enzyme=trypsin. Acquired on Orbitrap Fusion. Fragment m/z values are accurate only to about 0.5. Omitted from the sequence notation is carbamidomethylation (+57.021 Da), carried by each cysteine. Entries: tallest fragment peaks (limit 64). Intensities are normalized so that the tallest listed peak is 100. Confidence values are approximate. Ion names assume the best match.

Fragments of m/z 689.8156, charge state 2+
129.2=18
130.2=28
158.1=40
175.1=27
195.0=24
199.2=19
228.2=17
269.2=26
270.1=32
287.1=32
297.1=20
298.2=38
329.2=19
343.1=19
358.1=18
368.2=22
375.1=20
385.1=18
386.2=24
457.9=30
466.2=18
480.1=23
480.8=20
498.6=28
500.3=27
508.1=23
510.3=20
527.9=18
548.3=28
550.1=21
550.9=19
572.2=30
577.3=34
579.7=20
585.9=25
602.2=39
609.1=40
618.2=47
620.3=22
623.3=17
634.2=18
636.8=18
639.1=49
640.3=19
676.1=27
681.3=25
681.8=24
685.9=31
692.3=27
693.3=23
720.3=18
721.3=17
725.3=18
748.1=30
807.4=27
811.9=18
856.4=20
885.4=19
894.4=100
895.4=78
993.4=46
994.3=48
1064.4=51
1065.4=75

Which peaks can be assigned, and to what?
m/z 894.4: y8
m/z 1064.4: y10
m/z 993.4: y9
m/z 158.1: y1-NH3
m/z 298.2: b2-NH3
m/z 577.3: y5
m/z 287.1: a2
m/z 572.2: b5
m/z 807.4: y7
m/z 175.1: y1
m/z 692.3: y6
m/z 386.2: b3
m/z 368.2: b3-H2O
m/z 297.1: b2-H2O
m/z 343.1: y3-H2O
m/z 358.1: a3

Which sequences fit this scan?
QWAVSDDSESVR
Confidence: 99%
Next best: none close

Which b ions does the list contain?
b3 and b5.

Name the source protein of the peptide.
Putative signal transduction protein with Nacht domain (Tery_2632, Q111J7), residues 896 to 907.

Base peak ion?
At m/z 894.4 the ion is y8, which denotes the last 8 residues (SDDSESVR), charge 1+.

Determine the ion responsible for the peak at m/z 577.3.
The signal at m/z 577.3 is annotated y5: the last 5 residues (SESVR), charge 1+.